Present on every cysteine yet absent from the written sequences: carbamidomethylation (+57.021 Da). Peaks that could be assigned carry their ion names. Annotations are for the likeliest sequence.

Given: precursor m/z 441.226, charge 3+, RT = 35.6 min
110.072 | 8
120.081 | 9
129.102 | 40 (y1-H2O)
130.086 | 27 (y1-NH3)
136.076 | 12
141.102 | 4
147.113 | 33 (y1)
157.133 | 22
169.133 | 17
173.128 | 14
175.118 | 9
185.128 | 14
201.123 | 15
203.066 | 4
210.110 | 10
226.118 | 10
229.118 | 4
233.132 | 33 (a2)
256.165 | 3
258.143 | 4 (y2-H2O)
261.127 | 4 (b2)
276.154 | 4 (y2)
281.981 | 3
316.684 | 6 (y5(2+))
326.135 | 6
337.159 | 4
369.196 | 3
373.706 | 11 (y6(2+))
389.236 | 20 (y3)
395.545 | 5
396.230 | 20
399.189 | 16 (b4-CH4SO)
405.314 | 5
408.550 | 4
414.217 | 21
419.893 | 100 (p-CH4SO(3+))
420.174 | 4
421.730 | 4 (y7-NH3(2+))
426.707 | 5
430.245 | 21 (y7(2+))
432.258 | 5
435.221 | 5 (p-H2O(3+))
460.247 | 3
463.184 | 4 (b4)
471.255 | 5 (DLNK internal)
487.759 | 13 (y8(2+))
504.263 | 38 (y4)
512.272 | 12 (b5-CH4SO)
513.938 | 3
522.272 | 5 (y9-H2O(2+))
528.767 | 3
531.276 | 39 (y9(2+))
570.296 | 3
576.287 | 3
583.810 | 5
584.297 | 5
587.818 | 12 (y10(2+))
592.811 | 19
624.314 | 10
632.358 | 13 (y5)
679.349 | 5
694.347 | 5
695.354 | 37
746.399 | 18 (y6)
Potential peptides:
- M[Oxidation]LSDLNKDLEK - 99%
Modifications: oxidation on M1; Elemental formula: C55H96N14O21S; Theoretical neutral mass: 1320.6595 Da; Intensity explained: 59%; Backbone bonds with an ion: 10 of 10; Source protein: Synaptonemal complex central element protein 3 (SYCE3, A1L190); Measured neutral mass: 1320.656 Da

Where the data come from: The sample originates from Homo sapiens. Enzyme used for proteolysis: trypsin. The data were collected using HCD fragmentation.